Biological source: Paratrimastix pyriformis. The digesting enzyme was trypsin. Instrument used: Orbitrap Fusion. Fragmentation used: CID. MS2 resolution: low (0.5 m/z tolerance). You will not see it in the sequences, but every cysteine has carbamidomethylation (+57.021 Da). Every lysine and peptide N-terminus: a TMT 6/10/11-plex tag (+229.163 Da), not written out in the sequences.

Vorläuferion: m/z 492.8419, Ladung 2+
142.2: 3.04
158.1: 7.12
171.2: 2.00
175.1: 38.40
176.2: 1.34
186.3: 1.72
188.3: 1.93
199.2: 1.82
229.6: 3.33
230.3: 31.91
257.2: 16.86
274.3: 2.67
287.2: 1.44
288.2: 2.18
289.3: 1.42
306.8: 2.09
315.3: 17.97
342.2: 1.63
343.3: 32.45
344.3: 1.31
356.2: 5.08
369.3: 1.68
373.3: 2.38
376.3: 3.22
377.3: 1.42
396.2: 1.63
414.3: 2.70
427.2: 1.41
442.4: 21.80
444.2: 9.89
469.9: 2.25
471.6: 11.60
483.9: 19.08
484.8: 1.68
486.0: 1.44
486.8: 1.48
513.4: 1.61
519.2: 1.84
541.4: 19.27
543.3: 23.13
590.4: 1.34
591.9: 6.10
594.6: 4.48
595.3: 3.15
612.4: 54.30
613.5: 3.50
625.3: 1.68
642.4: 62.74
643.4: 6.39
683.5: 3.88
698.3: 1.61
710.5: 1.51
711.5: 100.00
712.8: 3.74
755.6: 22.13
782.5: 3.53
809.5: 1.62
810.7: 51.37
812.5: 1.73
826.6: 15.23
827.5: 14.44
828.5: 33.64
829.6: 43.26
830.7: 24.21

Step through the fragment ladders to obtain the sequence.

The precursor appears at m/z 492.8419 with charge 2+; its neutral mass is 983.669 Da.

y ladder as read from the C-terminus, with water plus a proton (19.018) as the base:
y1 175.1: +156.1 = R
y2 274.3: +99.2 = V
y3 373.3: +99.0 = V
y4 444.2: +70.9 = A
y5 543.3: +99.1 = V
y6 642.4: +99.1 = V
From the last y ion to the whole peptide (MH+): 342.3 = L/I with the terminal +229.16

b series | from N-terminus | start H+ (1.007):
b1 343.3: +342.3 = L/I with the terminal +229.16
b2 442.4: +99.1 = V
b3 541.4: +99.0 = V
b4 612.4: +71.0 = A
b5 711.5: +99.1 = V
b6 810.7: +99.2 = V
The last b ion falls 156.0 short of MH+ minus water, which corresponds to R

Match = IVVAVVR, mass (calc.) = 983.669 Da. The mass differences alone cannot distinguish L from I.

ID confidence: high, 99%
Peak identities:
- 175.1: y1
- 274.3: y2
- 373.3: y3
- 444.2: y4
- 543.3: y5
- 642.4: y6
- 343.3: b1
- 442.4: b2
- 541.4: b3
- 612.4: b4
- 711.5: b5
- 810.7: b6
- 158.1: y1-NH3
- 257.2: y2-NH3
- 356.2: y3-NH3
- 315.3: a1
- 414.3: a2
- 683.5: a5
- 782.5: a6
- 483.9: precursor-H2O++
- 613.5: b4 isotope
- 643.4: y6 isotope